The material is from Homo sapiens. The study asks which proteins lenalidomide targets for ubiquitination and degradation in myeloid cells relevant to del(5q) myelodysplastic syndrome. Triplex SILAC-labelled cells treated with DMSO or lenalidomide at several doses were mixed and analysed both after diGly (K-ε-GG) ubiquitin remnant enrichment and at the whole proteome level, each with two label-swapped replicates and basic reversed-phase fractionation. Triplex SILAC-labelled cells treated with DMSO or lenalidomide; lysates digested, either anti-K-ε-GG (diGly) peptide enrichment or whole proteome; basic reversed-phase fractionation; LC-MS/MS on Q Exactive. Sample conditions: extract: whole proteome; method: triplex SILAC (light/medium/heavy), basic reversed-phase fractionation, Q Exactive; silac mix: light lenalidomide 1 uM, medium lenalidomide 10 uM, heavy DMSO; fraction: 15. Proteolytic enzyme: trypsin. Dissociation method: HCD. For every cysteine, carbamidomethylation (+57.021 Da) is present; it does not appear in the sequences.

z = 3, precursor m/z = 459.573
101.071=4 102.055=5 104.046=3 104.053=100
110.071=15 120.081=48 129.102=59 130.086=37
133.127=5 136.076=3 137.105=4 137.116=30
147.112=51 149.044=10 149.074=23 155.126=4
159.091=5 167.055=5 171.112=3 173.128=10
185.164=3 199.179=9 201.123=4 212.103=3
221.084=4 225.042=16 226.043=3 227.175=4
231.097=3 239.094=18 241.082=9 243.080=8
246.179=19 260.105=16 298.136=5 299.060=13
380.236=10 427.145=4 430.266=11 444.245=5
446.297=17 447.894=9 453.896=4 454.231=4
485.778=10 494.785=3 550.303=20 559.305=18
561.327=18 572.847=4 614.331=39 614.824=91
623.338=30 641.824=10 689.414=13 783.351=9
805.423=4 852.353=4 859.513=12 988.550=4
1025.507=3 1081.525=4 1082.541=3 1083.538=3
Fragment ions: {"y1 +K": 147.11, "y2 +V": 246.18, "y4 +SL": 446.30, "y5 +D": 561.33, "y6 +K": 689.41, "y8 +GL": 859.51, "y8^2+": 430.27, "y9 +E": 988.55, "y9^2+": 494.79, "y10^2+ +E": 559.31, "y11^2+ +Q": 623.34, "b2 +MQ": 260.11, "y1-H2O": 129.10, "y1-NH3": 130.09, "y9-H2O^2+": 485.78, "y10-H2O^2+": 550.30, "y11-H2O^2+": 614.33, "y11-NH3^2+": 614.82, "b2-NH3": 243.08, "precursor-NH3^3+": 453.90, "int. GL": 171.11, "int. SL-CO": 173.13, "int. SL": 201.12, "int. LKDS": 444.25, "immonium Q": 101.07, "immonium E": 102.06, "immonium M": 104.05, "precursor-NH3^3+ isotope": 454.23}
Ranking:
#1 MQEEGLKDSLVK - 0.99
Chemical formula: C58H101N15O21S
Monoisotopic mass: 1375.7017 Da
Explained intensity: 66%
Bond coverage: 9 of 11
Taxon: Homo sapiens
Observed mass: 1375.697 Da
Residues whose order the peaks leave open: G5-L6, S9-L10